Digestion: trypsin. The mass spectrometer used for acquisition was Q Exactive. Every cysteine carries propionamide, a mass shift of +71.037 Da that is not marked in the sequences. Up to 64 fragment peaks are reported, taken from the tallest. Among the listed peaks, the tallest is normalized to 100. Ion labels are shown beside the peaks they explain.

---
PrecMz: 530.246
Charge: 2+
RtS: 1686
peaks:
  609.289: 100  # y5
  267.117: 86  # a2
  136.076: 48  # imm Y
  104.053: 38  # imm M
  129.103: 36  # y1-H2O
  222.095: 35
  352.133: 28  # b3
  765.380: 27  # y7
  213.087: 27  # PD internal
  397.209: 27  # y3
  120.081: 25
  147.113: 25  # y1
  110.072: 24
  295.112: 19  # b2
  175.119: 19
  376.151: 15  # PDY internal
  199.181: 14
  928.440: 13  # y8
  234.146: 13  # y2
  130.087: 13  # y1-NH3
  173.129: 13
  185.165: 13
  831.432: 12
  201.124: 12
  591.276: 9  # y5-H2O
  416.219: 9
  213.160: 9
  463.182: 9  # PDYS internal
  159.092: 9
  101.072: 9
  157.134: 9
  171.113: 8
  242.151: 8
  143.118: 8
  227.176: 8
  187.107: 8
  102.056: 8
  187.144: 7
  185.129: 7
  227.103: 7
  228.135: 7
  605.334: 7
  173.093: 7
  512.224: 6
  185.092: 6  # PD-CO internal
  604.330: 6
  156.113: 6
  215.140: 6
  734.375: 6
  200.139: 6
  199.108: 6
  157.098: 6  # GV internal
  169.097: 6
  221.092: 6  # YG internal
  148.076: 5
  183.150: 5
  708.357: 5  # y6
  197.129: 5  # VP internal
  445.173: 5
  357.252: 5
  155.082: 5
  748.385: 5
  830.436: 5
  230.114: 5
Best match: MYGVPDYSK (99%)
PTMs: none; Molecular formula: C48H70N10O15S; Calculated mass: 1058.4743 Da; Intensity explained: 59%; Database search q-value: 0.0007; Termini: one end was not made by the enzyme